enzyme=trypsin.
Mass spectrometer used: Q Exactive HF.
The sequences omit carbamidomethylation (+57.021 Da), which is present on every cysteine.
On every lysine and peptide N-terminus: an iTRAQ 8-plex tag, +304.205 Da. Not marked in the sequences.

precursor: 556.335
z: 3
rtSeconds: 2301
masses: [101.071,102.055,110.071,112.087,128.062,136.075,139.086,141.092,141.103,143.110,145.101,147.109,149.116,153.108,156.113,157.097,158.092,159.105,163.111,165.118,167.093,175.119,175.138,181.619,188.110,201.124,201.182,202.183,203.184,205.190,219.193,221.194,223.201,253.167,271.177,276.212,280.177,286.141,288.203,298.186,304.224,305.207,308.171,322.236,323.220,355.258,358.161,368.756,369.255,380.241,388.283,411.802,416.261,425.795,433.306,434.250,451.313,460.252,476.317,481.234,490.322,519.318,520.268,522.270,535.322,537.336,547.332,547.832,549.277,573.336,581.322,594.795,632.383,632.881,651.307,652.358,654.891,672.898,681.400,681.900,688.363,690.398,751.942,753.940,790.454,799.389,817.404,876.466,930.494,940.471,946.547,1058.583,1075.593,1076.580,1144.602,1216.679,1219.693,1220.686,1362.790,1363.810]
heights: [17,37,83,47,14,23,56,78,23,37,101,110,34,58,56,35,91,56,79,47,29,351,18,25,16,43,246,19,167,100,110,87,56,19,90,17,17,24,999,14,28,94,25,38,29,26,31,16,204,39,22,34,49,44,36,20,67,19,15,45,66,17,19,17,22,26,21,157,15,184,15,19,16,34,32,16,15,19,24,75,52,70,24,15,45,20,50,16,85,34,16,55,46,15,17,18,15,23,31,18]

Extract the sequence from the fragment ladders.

Precursor (3+) at m/z 556.335: neutral mass 1665.983 Da.

Starting from water plus a proton (19.018), the y series reads from the C-terminus:
y1 175.119: +156.101 = R
y2 288.203: +113.084 = L/I
y4 460.252: +172.049 = a gap that fits D + G (order open)
y5 573.336: +113.084 = L/I
y6 688.363: +115.027 = D
y7 817.404: +129.041 = E
y8 930.494: +113.090 = L/I
Last y ion to MH+: 736.50 = K(+304.21) with the terminal +304.21

Reading, N- to C-terminus: KLEDL[172.049 Da]LR (unresolved stretches are given as masses). Leu and Ile weigh the same, so both are written L.

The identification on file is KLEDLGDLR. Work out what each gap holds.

172.049: GD, 172.048 by calculation
Peptide mass: 1665.987 Da (calculated).

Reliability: 99%
Marked peaks: y_1+ (175.119) | y_2+ (288.203) | y_4+ (460.252) | y_5+ (573.336) | y_6+ (688.363) | y_7+ (817.404) | y_8+ (930.494) | b_1++ (369.255) | b_2++ (425.795) | b_3++ (490.322) | b_4++ (547.832) | b_6++ (632.881) | b_7++ (690.398) | y_1-NH3+ (158.092) | y_2-NH3+ (271.177) | y_7-H2O+ (799.389) | b_7-NH3+ (1362.790) | b_7-H2O++ (681.400) | b_7-NH3++ (681.900) | internal-DLG (286.141) | internal-LED (358.161) | imm E (102.055) | imm R-NH3 (112.087)